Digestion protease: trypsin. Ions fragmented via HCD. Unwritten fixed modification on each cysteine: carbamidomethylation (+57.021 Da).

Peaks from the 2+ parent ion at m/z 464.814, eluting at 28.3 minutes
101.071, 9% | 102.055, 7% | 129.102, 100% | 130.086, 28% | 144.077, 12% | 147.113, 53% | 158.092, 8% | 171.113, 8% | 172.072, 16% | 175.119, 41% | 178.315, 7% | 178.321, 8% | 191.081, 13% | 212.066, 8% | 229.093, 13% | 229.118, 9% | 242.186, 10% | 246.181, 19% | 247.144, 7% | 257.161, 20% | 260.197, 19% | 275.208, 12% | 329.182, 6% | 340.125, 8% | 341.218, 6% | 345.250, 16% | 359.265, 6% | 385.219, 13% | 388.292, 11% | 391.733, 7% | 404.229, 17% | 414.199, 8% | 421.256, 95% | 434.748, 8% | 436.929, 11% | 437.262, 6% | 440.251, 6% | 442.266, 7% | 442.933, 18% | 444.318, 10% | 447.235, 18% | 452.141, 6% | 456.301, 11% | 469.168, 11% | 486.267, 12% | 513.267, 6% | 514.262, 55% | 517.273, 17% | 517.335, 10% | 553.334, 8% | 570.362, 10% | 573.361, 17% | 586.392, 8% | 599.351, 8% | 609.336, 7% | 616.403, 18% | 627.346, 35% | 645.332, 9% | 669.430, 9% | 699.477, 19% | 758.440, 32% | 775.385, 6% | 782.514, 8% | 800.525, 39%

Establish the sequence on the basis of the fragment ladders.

The neutral mass is 927.613 Da for the 2+ precursor at m/z 464.814.

y ladder from the C-terminus, baseline water + proton = 19.018:
y1 147.113: +128.095 = K
y2 260.197: +113.084 = L/I
y3 359.265: +99.068 = V
y5 586.392: +227.127 = possibly A + R, or L/I + N, or Q + V
y6 699.477: +113.085 = L/I
y7 800.525: +101.048 = T
From the last y ion to the intact peptide (MH+): 128.10 = K

b ions read from the N-terminal end; the starting point is a proton (1.007):
b ion 570.362: +569.355 = a gap that this step does not resolve
b ion 669.430: +99.068 = V
b ion 782.514: +113.084 = L/I
From the end of the b ladder to the whole peptide (MH+, less water): 128.10 = K

What the steps support is KTL[227.127 Da]VLK; they leave the rest open. Any L could be I.

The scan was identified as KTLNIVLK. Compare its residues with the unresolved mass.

- NI: calculated 227.127, observed 227.127
Its calculated mass is 927.612 Da, and the precursor gives 927.613.

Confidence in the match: almost certain
Assignments:
ion	m/z
y1-H2O+	129.102
y1-NH3+	130.086
y1+	147.113
y2-H2O+	242.186
y2+	260.197
internal TLN	329.182
internal LNI	341.218
y3+	359.265
b4-NH3+	440.251
internal TLNI	442.266
parent-NH3++	456.301
b5-NH3+	553.334
b5+	570.362
y5+	586.392
b6+	669.430
y6+	699.477
b7+	782.514
y7+	800.525
Probably co-isolated: RVEELM(+15.99)VELKK (3+, m/z 463.93): y2+ 275.208, b3+ 385.219, y3+ 388.292, b4+ 514.262, y4+ 517.335, y5+ 616.403, b5+ 627.346